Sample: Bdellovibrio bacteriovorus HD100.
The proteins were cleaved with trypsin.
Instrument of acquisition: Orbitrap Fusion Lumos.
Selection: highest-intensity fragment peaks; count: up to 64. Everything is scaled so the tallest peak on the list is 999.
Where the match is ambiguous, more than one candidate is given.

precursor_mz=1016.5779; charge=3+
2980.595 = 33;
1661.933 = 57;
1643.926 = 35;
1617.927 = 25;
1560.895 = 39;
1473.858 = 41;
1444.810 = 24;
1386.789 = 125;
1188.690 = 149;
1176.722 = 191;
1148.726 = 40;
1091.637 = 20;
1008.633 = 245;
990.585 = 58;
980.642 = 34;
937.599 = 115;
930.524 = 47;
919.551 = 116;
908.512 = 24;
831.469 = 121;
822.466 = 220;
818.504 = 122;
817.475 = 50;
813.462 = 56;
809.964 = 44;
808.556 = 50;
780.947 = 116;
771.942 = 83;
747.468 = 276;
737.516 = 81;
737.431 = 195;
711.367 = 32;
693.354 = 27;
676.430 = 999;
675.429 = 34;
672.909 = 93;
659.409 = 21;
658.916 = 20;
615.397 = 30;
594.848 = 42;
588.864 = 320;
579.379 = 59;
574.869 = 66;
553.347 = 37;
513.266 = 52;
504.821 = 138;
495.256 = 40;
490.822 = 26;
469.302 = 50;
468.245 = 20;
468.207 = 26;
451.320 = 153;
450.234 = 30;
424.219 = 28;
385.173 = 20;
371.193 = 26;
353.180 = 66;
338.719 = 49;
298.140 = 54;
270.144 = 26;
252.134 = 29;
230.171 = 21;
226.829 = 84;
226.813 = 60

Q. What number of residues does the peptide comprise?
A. The peptide is 22 residues long.

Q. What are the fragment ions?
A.
y1 +K[+304.2071]: 451.32
y2 +Q: 579.38
y3 +P: 676.43
y3++: 338.72
y4 +A: 747.47
y5 +A: 818.50
y6 +T: 919.55
y7 +A: 990.59
y8 +T: 1091.64
y9 +P: 1188.69
y9++: 594.85
y11 +PT: 1386.79
b1 +[+304.2071]-K[+304.2071]: 737.52
b2 +A: 808.56
b3 +E: 937.60
b3++: 469.30
b4 +A: 1008.63
b4++: 504.82
b5++ +P: 553.35
b6 +A: 1176.72
b6++: 588.86
b8++ +PA: 672.91
b9 +E: 1473.86
b9++: 737.43
b10 +S: 1560.90
b10++: 780.95
b11 +T: 1661.93
b11++: 831.47
b13++ +PT: 930.52
y3-NH3: 659.41
b10-H2O++: 771.94
b11-H2O: 1643.93
b11-H2O++: 822.47
a4: 980.64
a6: 1148.73
int(PTA-H2O): 252.13
int(PTA): 270.14
int(EAP): 298.14
int(TPTA): 371.19
int(PAES): 385.17
int(PTPTA): 468.25
int(PTATAA): 513.27

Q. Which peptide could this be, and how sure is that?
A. {"[+304.2071]-K[+304.2071]AEAPAPAESTPTPTATAAPQK[+304.2071]": "99%"}

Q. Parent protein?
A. Superoxide dismutase [Cu-Zn] (sodC, Q6MR06), residues 23 to 44.

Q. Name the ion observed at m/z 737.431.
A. It is b9++ at m/z 737.431: the first 9 residues (KAEAPAPAE), charge 2+.